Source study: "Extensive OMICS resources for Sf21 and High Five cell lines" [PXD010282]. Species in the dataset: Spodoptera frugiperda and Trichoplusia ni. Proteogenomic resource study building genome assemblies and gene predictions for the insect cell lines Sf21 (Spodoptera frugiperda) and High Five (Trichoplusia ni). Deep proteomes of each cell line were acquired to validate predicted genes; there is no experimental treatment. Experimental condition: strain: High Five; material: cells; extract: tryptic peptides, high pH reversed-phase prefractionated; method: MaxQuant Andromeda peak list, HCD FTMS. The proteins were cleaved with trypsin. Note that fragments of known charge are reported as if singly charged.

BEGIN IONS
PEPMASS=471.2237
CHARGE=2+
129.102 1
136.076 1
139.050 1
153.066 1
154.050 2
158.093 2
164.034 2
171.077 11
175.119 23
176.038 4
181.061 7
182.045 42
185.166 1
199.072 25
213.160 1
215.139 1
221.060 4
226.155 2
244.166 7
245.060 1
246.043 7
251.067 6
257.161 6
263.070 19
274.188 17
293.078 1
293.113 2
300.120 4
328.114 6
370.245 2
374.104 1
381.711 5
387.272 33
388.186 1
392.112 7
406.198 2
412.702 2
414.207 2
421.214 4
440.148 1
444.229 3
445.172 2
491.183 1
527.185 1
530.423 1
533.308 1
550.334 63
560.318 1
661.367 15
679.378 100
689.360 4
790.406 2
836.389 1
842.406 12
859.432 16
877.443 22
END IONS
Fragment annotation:
679.378: y5+
550.334: y4+
387.272: y3+
199.072: b2-CH4SO+
175.119: y1+
263.070: b2+
274.188: y2+
661.367: y5-H2O+
392.112: b3+
257.161: y2-NH3+
328.114: b3-CH4SO+
406.198: int. EYI
158.093: y1-NH3+
370.245: y3-NH3+
293.113: int. EY
136.076: imm(Y)
213.160: int. IV
533.308: y4-NH3+
245.060: b2-H2O+
185.166: int. IV-CO
440.148: int. M[+15.9949]EY
388.186: int. EYI-H2O
374.104: b3-H2O+
Match: DM[+15.9949]EYIVR
Certainty: confident, 99%
Competing matches: -
Modifications: oxidation on M2
Elemental formula: C40H64N10O14S
Calculated monoisotopic mass: 940.4324 Da
Precursor error: +0.5 ppm
Cleavages seen: 5 of 6
Neutral mass: 940.433 Da
Residues whose order the peaks leave open: D1-M2